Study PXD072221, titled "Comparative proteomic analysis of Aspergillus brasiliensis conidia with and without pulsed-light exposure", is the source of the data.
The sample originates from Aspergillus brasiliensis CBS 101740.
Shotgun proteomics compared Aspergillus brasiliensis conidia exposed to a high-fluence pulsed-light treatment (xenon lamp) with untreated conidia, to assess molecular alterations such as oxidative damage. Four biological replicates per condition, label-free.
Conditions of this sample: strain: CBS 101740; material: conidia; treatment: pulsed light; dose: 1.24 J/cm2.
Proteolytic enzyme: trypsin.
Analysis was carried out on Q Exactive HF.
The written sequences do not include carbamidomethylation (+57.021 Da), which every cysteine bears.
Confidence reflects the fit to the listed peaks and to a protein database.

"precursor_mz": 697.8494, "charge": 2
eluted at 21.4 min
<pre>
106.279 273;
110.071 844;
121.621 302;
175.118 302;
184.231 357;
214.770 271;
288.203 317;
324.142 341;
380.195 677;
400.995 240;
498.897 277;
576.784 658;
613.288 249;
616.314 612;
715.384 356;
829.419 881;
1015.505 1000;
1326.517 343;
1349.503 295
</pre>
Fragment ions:
175.12 y1
616.31 y6
715.38 y7
829.42 y8
1015.51 y9
576.78 y10^2+
380.20 b3
324.14 internal-HW
110.07 immonium H
Matches:
1. IEHWNVAQNAGR (99%)
PTMs: none
Formula: C60H91N21O18
Share of listed intensity explained: 66%
Cleavages seen: 6 of 11
Protein: Rieske domain-containing protein (ASPBRDRAFT_200894, A0A1L9U4J5)
Taxon: Aspergillus brasiliensis
Measured neutral mass: 1393.684 Da
Order not shown by the fragments: I1-E2, A7-G11